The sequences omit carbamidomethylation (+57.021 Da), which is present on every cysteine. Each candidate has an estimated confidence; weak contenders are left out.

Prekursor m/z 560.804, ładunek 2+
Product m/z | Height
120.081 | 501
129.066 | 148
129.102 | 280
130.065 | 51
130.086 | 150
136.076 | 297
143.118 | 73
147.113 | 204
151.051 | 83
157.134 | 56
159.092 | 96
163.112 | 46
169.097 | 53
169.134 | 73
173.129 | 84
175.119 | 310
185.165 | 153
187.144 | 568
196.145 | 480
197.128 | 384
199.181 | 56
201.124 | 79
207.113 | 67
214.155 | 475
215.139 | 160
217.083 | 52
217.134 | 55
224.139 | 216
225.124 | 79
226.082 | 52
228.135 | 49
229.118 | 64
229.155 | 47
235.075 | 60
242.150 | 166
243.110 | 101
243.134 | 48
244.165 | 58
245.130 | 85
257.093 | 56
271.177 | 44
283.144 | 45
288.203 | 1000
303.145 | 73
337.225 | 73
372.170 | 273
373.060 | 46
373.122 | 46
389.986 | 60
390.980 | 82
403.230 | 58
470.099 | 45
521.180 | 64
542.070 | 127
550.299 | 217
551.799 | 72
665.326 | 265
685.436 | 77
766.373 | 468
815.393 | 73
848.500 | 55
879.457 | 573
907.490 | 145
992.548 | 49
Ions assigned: 175.119: y1 | 288.203: y2 | 403.230: y3 | 550.299: y4 | 665.326: y5 | 766.373: y6 | 879.457: y7 | 992.548: y8 | 242.150: b2 | 271.177: y2-NH3 | 224.139: b2-H2O | 225.124: b2-NH3 | 337.225: b3-H2O | 815.393: b7-H2O | 214.155: a2 | 551.799: p-H2O^2 | 187.144: internal LT-CO | 197.128: internal LT-H2O | 201.124: internal DI-CO | 215.139: internal LT | 217.083: internal TD | 229.118: internal DI | 120.081: F immonium
Suggested sequence: QILTDFDIR
P(correct): 0.99
Could also be: none
PTMs: none
Formula: C50H81N13O16
Theoretical neutral mass: 1119.5924 Da
Share of listed intensity explained: 59%
Bond coverage: 8 of 8
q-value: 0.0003
Protein's organism: Homo sapiens
Neutral mass: 1119.593 Da

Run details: The sample was prepared from Homo sapiens. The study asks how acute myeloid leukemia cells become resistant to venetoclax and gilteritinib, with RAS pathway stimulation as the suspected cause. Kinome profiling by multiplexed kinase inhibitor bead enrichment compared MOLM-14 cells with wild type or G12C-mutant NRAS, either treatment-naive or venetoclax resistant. Recorded for this sample: strain: MOLM-14; material: cells; genotype: NRAS G12C; extract: multiplexed kinase inhibitor bead enrichment. Peptides were produced with trypsin as the protease. MS/MS on Q Exactive HF, fragmentation by HCD.